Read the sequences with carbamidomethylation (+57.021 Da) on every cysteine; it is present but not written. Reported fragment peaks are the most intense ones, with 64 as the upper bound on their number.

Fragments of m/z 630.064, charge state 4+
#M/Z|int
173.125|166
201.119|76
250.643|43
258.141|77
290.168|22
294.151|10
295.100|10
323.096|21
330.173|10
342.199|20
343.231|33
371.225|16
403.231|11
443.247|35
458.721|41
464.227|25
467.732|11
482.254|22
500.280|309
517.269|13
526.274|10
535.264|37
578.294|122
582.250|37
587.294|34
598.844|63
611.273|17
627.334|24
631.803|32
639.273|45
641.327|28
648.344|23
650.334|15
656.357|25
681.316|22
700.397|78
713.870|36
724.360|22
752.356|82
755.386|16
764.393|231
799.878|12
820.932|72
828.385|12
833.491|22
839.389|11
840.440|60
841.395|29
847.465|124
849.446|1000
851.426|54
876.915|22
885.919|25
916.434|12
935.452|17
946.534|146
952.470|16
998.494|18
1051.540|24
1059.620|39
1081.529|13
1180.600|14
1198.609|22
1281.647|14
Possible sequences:
#1 EVRPEDTLEHYSAATAVLAASMR: 60%
#2 anything else: 40%
Precursor neutral mass: 2516.227 Da
Peak labels: 201.119 a2, 464.227 y4, 535.264 y5, 648.344 y6, 799.878 b14^2, 841.395 b15-H2O^2, 876.915 b16-H2O^2, 885.919 b16^2, 935.452 b17^2

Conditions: The sample analysed here came from Pseudomonas phage LUZ19. Protein cleavage by trypsin. The measurements were made on impact II.